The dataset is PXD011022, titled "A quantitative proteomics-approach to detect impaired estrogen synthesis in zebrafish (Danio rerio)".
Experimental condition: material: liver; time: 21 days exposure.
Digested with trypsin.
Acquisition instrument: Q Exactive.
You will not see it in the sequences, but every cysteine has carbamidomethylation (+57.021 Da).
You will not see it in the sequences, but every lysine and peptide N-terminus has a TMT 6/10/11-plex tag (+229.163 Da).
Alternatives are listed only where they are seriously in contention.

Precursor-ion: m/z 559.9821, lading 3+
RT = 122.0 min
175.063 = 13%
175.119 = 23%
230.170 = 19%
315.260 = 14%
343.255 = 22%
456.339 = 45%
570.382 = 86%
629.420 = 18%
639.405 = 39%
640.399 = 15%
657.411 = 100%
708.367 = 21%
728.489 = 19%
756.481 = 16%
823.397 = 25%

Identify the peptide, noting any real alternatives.
  LLNSVVDSLFGER - confident

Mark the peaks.
ion	m/z
y1 +R	175.119
y6	708.367
y7 +D	823.397
b1 +L	343.255
b2 +L	456.339
b3 +N	570.382
b4 +S	657.411
b5 +V	756.481
b4-H2O	639.405
a1	315.260
a4	629.420
a5	728.489
tag ion	230.170